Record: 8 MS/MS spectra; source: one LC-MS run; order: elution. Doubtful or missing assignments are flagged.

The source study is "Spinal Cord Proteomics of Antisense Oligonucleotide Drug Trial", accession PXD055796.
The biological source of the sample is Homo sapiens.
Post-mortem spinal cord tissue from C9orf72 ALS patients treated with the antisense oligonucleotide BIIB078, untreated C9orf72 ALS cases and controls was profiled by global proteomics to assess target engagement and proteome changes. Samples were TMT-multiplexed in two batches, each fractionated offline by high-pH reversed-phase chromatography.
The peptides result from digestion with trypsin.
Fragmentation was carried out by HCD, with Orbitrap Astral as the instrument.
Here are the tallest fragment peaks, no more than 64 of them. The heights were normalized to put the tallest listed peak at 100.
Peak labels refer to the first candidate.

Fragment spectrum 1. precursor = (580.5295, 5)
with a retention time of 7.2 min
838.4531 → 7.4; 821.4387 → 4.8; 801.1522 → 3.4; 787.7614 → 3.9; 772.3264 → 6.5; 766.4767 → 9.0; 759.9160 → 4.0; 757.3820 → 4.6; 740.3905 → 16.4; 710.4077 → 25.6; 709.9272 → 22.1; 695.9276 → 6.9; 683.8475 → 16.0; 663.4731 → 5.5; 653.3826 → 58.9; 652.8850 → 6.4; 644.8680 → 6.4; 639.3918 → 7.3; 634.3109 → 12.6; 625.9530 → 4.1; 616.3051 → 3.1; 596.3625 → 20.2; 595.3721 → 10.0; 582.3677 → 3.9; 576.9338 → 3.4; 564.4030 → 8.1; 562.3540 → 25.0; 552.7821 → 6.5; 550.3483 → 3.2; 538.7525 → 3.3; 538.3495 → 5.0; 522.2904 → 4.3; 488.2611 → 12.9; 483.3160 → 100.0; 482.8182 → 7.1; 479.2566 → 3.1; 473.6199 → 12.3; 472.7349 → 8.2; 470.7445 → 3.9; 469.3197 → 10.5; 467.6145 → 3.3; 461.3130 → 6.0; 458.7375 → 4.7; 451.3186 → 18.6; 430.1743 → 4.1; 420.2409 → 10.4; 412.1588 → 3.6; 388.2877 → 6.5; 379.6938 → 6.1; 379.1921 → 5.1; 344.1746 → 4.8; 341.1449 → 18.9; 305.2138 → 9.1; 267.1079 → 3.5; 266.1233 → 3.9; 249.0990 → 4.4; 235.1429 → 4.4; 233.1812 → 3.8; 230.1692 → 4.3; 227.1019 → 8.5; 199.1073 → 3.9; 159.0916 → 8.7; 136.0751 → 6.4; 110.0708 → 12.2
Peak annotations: 483.3160: b3++; 653.3826: b6++; 709.9272: b7++; 596.3625: b5++; 341.1449: int(PEN); 451.3186: y1; 740.3905: y10++; 683.8475: y9++; 488.2611: y6++; 634.3109: y8++; 110.0708: imm(H); 420.2409: b1; 595.3721: y3; 305.2138: whole tag; 227.1019: int(PE); 838.4531: y5; 552.7821: y7++; 136.0751: imm(Y); 644.8680: b6-NH3++; 538.3495: y2; 249.0990: int(EH-H2O); 430.1743: int(YEH); 266.1233: int(HQ); 199.1073: int(PE-CO); 412.1588: int(YEH-H2O); 267.1079: int(EH); 479.2566: y6-H2O++
ID: [TMTpro]-DIK[TMTpro]PENLLVYEHQDGSK[TMTpro] picked at isotope +1
Confidence: secure

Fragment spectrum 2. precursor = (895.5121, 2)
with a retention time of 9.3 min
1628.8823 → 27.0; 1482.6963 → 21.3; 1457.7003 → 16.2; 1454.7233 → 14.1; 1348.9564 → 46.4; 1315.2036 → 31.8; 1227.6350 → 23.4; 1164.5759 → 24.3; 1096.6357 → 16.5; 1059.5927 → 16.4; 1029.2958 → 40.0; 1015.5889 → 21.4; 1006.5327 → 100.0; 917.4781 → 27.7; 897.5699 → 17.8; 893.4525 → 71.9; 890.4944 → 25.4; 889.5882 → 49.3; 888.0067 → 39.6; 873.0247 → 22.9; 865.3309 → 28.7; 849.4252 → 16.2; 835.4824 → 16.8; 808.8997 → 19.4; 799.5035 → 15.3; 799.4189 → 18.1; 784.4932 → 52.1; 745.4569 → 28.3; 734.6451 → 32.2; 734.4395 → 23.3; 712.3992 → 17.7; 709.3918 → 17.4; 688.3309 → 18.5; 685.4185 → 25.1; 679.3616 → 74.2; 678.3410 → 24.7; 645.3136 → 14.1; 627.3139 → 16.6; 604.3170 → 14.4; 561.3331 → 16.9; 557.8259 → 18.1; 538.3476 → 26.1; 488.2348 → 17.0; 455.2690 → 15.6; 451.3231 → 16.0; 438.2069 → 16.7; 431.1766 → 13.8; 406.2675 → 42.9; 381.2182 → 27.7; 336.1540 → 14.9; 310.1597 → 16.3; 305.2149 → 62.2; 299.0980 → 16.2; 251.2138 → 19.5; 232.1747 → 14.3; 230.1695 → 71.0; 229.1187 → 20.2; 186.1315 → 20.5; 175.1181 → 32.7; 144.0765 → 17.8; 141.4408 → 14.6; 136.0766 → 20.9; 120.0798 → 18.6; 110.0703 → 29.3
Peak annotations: 1006.5327: b7; 679.3616: b4; 893.4525: b6; 305.2149: whole tag; 784.4932: y4; 406.2675: b1; 538.3476: y2; 685.4185: y3; 120.0798: imm(F); 897.5699: y5; 451.3231: y1; 431.1766: int(TDVD)
ID: [TMTpro]-TGTDVDIVFSK[TMTpro]
Confidence: secure

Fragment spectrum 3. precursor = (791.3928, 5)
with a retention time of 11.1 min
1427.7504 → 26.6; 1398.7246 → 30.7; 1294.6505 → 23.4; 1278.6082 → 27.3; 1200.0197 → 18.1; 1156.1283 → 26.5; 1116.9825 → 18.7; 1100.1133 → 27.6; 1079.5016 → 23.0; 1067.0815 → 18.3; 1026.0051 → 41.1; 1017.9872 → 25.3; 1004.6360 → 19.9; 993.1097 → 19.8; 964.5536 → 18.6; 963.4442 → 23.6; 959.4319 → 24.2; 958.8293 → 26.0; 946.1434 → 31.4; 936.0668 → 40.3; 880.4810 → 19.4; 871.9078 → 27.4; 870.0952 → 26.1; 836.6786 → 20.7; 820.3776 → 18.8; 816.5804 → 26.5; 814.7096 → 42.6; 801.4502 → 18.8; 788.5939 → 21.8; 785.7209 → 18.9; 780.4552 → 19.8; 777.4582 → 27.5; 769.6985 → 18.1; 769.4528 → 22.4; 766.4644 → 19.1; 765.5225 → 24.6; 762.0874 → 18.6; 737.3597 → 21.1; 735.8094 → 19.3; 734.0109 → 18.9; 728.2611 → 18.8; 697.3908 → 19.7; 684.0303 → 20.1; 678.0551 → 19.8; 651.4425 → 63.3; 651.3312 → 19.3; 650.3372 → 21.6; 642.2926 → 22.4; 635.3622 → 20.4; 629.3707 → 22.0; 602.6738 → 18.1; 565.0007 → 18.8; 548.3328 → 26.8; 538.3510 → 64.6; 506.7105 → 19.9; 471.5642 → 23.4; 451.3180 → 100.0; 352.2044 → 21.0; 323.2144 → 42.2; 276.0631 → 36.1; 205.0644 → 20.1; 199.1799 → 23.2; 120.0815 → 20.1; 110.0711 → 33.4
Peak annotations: 451.3180: y1; 538.3510: y2; 651.4425: y3; 110.0711: imm(H); 650.3372: b3; 737.3597: b4; 120.0815: imm(F)
ID: [TMTpro]-ESESC[Carbamidomethyl]DC[Carbamidomethyl]LQGFQLTHSLGGGTGSGM[Oxidation]GTLLISK[TMTpro] picked at isotope +1
Confidence: uncertain

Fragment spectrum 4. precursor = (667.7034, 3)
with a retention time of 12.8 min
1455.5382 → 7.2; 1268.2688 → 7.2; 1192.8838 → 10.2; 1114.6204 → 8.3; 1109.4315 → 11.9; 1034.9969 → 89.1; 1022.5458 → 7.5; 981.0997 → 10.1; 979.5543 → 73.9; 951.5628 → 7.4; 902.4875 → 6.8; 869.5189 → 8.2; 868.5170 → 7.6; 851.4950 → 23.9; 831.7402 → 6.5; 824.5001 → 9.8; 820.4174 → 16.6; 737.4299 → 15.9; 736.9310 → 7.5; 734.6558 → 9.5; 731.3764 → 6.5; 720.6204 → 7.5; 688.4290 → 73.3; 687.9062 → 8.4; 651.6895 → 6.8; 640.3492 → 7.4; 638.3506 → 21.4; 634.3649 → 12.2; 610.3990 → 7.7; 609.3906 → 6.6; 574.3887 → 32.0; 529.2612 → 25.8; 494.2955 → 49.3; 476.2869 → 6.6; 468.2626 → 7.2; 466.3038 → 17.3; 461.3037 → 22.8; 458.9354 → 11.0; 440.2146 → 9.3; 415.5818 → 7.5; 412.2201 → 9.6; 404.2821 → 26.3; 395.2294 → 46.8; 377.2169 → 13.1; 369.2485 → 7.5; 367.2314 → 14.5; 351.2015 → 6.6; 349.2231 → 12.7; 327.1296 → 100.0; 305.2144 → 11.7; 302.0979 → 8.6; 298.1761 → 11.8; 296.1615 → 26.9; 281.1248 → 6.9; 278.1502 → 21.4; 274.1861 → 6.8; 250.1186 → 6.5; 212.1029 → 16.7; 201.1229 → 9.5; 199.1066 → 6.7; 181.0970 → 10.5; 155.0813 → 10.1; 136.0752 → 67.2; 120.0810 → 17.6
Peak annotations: 327.1296: int(PGGD); 979.5543: b6; 688.4290: b4; 136.0752: imm(Y); 494.2955: int(PPTVV); 395.2294: int(PPTV); 574.3887: b3; 296.1615: int(PPT); 404.2821: b1; 529.2612: y6; 851.4950: b5; 461.3037: b2; 278.1502: int(PPT-H2O); 212.1029: int(PGG); 298.1761: int(PTV); 305.2144: whole tag; 440.2146: int(PGGDL); 1022.5458: y11; 951.5628: a6
ID: [TMTpro]-VGINYQPPTVVPGGDLA
Confidence: probable

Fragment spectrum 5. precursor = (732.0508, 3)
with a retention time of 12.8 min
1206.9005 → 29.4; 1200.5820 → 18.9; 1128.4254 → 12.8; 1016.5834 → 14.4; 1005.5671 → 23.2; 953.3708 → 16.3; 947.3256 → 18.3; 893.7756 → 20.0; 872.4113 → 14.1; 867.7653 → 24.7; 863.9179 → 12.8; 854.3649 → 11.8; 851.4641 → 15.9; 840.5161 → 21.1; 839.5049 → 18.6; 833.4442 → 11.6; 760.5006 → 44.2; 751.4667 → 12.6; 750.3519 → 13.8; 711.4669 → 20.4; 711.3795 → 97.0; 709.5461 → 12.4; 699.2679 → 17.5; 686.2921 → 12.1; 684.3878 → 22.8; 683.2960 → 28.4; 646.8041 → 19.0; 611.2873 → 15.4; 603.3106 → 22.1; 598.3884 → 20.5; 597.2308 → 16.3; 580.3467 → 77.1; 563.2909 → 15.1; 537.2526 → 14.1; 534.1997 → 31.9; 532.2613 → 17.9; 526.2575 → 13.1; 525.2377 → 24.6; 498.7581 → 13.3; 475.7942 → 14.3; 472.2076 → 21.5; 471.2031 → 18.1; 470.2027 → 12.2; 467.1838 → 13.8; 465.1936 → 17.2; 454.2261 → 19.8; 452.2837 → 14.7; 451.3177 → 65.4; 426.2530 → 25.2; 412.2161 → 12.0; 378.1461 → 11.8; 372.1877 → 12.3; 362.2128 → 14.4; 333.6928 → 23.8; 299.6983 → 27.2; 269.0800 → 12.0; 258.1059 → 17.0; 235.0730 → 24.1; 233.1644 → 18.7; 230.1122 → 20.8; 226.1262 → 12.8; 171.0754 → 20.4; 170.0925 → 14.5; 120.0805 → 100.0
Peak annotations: 120.0805: imm(F); 451.3177: y1; 683.2960: b6; 299.6983: y2++; 235.0730: b2; 840.5161: y4; 598.3884: y2; 171.0754: b2-CH4SO; 711.4669: y3; 258.1059: b3-CH4SO; 475.7942: y5-H2O++; 372.1877: int(IGNS); 854.3649: b8
ID: M[Oxidation]SSTFIGNSTAIQELFK[TMTpro]
Confidence: favoured

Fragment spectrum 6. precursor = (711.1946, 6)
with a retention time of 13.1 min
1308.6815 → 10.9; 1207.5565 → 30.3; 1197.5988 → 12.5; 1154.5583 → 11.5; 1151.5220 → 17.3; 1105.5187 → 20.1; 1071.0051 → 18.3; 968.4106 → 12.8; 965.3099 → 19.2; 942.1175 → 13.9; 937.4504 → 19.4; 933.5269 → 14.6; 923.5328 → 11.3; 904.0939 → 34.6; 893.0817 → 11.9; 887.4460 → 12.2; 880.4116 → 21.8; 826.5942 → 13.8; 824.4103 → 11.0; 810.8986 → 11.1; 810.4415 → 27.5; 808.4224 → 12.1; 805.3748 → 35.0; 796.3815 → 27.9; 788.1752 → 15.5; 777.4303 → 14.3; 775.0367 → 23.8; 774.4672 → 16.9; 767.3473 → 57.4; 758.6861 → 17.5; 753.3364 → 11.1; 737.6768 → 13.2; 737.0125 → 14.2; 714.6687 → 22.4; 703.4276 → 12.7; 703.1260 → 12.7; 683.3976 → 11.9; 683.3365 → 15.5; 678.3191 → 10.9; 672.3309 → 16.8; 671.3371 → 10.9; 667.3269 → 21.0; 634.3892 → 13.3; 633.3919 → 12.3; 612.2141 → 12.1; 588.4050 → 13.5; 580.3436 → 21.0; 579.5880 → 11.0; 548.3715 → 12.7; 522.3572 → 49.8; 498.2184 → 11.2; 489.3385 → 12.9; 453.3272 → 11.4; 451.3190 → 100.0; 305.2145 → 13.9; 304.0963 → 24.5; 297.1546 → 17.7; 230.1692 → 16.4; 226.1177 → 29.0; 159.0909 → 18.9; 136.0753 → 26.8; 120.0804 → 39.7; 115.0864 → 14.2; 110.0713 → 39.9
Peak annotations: 451.3190: y1; 767.3473: b17+++; 522.3572: y2; 110.0713: imm(H); 120.0804: imm(F); 810.4415: y4; 304.0963: int(GMD); 667.3269: b9++; 580.3436: int(PQAILG); 937.4504: b14++; 297.1546: int(PQA); 305.2145: whole tag; 588.4050: b3; 489.3385: b2; 703.4276: b4; 633.3919: y3-NH3; 923.5328: y5; 678.3191: int(PSEVQH); 1308.6815: y9-NH3
ID: [TMTpro]-AIVDC[Carbamidomethyl]GFEHPSEVQHEC[Carbamidomethyl]IPQAILGMDVLC[Carbamidomethyl]QAK[TMTpro] picked at isotope +2
Confidence: probable

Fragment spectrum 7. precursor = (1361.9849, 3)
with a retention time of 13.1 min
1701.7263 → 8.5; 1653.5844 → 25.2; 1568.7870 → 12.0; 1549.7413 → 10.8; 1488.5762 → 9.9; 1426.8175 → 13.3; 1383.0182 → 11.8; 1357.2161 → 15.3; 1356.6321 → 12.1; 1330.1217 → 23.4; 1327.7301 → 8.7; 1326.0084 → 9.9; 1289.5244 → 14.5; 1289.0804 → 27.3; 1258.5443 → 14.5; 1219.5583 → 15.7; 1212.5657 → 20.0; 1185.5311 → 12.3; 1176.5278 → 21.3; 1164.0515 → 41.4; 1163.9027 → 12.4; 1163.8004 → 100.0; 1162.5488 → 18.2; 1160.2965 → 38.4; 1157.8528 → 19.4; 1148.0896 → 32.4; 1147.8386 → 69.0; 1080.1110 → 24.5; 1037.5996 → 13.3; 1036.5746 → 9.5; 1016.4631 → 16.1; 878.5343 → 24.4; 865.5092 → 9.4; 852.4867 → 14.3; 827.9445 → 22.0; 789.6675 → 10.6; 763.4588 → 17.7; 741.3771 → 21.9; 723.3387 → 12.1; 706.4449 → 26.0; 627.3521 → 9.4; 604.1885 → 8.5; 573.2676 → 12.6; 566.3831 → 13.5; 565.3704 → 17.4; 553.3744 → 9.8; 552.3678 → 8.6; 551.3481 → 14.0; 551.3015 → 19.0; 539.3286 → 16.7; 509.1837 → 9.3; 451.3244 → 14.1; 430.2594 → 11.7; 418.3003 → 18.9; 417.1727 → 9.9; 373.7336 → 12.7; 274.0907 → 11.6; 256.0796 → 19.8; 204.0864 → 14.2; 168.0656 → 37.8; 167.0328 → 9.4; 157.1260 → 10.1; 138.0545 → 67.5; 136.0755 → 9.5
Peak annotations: 706.4449: y4; 1176.5278: b18-NH3++; 418.3003: b1; 763.4588: y5; 565.3704: b2; 451.3244: y1; 1549.7413: b11-NH3; 553.3744: y2 isotope; 136.0755: imm(Y); 1036.5746: y7; 552.3678: y2; 1701.7263: y28-NH3++
ID: [TMTpro]-LFPNSLDQTDMHGDSEYNIM[Oxidation]FGPDIC[Carbamidomethyl]GPGTK[TMTpro] picked at isotope +3
Confidence: outside chance
Other possibilities: [TMTpro]-LFPNSLDQTDM[Oxidation]HGDSEYNIMFGPDIC[Carbamidomethyl]GPGTK[TMTpro] picked at isotope +3 [outside chance]
The doubt is over which residue is modified.

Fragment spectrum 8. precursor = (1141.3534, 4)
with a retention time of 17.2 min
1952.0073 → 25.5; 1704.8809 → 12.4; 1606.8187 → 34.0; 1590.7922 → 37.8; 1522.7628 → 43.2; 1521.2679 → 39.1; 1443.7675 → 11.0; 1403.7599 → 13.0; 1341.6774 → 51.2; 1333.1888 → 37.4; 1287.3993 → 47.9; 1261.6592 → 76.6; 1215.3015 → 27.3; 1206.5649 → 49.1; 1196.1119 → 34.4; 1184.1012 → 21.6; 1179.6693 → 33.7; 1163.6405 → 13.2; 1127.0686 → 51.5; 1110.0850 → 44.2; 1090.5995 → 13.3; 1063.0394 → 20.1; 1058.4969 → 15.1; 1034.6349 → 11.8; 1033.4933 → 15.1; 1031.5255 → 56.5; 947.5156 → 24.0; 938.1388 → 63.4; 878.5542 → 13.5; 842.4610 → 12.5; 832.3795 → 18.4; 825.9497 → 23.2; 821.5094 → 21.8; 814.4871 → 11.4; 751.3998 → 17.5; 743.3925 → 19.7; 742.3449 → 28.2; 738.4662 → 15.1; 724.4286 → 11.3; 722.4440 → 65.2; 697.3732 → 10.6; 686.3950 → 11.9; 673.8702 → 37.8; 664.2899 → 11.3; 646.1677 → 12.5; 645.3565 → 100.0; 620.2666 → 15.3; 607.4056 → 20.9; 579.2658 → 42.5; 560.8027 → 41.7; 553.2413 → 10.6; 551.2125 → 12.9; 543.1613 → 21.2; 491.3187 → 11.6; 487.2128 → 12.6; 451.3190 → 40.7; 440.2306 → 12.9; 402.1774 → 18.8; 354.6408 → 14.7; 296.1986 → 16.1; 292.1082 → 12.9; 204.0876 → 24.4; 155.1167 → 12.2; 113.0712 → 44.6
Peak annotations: 645.3565: b11++; 722.4440: y4; 938.1388: b26+++; 1031.5255: b8-NH3; 451.3190: y1; 1521.2679: y25-NH3++; 673.8702: b12++; 1196.1119: b22-NH3++; 1179.6693: y8; 947.5156: b7; 821.5094: y5; 607.4056: y3; 743.3925: b14-NH3++; 1403.7599: b13; 814.4871: b6-H2O
ID: [TMTpro]-RGTGGVDTAAVGGVFDVSN[Deamidated]ADRLGFSEVELVQMVVDGVK[TMTpro] picked at isotope +2
Confidence: favoured
Other possibilities: [TMTpro]-RGTGGVDTAAVGGVFDVSNADRLGFSEVELVQMVVDGVK[TMTpro] picked at isotope +3 [outside chance]
A deamidated peptide is hard to tell from a heavier isotope of the unmodified one.